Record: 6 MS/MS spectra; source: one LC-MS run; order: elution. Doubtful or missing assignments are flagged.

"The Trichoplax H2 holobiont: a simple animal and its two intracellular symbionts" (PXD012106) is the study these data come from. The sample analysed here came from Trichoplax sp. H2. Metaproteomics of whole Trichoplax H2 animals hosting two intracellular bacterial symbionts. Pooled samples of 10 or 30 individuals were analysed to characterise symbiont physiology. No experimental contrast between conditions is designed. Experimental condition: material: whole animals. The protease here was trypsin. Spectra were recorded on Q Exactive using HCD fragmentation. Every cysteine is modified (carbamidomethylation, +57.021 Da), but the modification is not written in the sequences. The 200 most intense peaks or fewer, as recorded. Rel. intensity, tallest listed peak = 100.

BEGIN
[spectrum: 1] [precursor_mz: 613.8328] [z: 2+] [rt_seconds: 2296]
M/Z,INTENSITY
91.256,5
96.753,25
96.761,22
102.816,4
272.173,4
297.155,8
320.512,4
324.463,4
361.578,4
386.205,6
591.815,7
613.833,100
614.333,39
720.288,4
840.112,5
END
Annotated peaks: y2 (272.173), b5 (386.205), b4-H2O (297.155), precursor++ (613.833), precursor++ isotope (614.333)
Candidate sequences: {"AATAAASTPGRPR": 0.60}

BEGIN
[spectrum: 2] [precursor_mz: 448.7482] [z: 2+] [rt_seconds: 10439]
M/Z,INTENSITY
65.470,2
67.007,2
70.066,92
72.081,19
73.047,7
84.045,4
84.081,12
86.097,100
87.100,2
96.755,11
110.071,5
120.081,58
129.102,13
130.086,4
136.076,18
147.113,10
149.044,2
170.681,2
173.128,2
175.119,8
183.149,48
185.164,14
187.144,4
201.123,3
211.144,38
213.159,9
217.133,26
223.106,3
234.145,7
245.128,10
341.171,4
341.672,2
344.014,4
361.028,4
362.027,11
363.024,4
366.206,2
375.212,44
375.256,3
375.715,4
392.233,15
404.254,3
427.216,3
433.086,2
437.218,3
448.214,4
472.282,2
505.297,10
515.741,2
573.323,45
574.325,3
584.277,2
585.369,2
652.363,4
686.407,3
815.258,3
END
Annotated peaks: y1 (147.113), y2 (234.145), y4 (404.254), y5 (505.297), y6 (652.363), y7++ (375.212), b2 (245.128), y1-H2O (129.102), y1-NH3 (130.086), y7-H2O++ (366.206), a2 (217.133), internal LS-CO (173.128), internal LS (201.123), Imm-P (70.066), Imm-K-NH3 (84.081), Imm-L/I (86.097), Imm-F (120.081), Imm-L/I isotope (87.100), y7++ isotope (375.715)
Candidate sequences: {"FPFTGLSK": 0.99}
Molecular formula: C44H65N9O11
Calculated mass: 895.4804 Da
Precursor mass error: +1.7 ppm
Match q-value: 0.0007
Order not fixed by the main ion series: G5-L6

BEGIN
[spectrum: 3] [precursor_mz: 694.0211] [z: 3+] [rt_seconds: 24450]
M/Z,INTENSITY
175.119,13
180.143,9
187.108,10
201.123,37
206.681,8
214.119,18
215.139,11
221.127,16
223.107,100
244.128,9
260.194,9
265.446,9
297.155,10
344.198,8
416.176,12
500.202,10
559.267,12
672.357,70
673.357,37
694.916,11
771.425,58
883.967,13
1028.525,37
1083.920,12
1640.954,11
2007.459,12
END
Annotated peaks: y2 (223.107), b2 (244.128), b5 (559.267), b6 (672.357), b7 (771.425), b9 (1028.525), internal SI (201.123), internal NSDV (416.176), b6 isotope (673.357)
Candidate sequences: {"KDVESIVEQLNSDVLSTFG": 0.90}
Molecular formula: C90H146N22O34
Calculated mass: 2079.0372 Da
Precursor mass error: +2.1 ppm
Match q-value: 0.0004
Order not fixed by the main ion series: K1-D2, V3-S5, E8-Q9, L10-T17, F18-G19

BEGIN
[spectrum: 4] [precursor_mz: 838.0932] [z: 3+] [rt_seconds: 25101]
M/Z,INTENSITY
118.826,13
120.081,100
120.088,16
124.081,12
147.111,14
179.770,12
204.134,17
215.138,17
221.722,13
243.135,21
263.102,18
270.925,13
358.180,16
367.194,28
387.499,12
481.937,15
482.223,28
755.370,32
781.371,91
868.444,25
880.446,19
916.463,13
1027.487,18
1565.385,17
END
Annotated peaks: y1 (147.111), y2 (204.134), y3 (367.194), y4 (482.223), y7 (781.371), y8 (880.446), y9 (1027.487), b7 (755.370), b8 (868.444), internal IE-CO (215.138), internal IE (243.135), internal FD (263.102), Imm-F (120.081)
Candidate sequences: {"NPQTTVNIFDLIEFVGIEDYGK": 0.90}
Molecular formula: C115H174N26O37
Calculated mass: 2511.2533 Da
Precursor mass error: +1.8 ppm
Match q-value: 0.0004
Order not fixed by the main ion series: N1-N7, F9-E13, G16-E18

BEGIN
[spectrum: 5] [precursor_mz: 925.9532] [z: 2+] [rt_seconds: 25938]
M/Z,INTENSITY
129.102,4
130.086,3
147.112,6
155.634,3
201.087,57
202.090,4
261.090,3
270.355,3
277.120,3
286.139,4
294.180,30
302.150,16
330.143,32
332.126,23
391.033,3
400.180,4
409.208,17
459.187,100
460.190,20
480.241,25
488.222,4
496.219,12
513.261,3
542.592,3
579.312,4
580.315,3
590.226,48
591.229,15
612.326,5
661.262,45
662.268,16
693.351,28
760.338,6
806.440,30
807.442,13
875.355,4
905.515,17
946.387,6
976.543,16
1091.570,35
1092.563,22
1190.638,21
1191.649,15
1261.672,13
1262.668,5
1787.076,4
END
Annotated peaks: y1 (147.112), y2 (294.180), y3 (409.208), y4 (480.241), y5 (579.312), y6 (693.351), y7 (806.440), y8 (905.515), y9 (976.543), y10 (1091.570), y11 (1190.638), y12 (1261.672), b3 (330.143), b4 (459.187), b5 (590.226), b6 (661.262), b7 (760.338), b8 (875.355), b9 (946.387), y1-H2O (129.102), y1-NH3 (130.086), a3 (302.150), internal AE (201.087), internal EM (261.090), internal AVD (286.139), internal AEM (332.126), internal NVAD (400.180), internal AE isotope (202.090), b4 isotope (460.190), b5 isotope (591.229), b6 isotope (662.268), y7 isotope (807.442), y11 isotope (1191.649), y12 isotope (1262.668)
Candidate sequences: {"(pyro)-QFAEMAVDAVLNVADFK": 0.99}
Molecular formula: C84H127N19O26S
Calculated mass: 1849.8920 Da
Precursor mass error: -0.1 ppm
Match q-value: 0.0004
Order not fixed by the main ion series: Q1-A3

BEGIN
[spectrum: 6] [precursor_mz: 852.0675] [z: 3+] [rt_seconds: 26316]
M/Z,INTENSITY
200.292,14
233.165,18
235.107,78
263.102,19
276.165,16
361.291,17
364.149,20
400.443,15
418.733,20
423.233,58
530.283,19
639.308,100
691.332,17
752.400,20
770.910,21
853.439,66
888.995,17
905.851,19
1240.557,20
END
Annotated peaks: y2 (276.165), y3 (423.233), y5 (639.308), y10 (1240.557), b2 (263.102), b3 (364.149), a2 (235.107)
Candidate sequences: {"DFTYEGILDFIEEETLTDFTR": 0.90}
Molecular formula: C116H168N24O41
Calculated mass: 2553.1799 Da
Precursor mass error: +0.3 ppm
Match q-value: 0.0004
Order not fixed by the main ion series: D1-F2, Y4-I11, E12-L16, T17-D18, T20-R21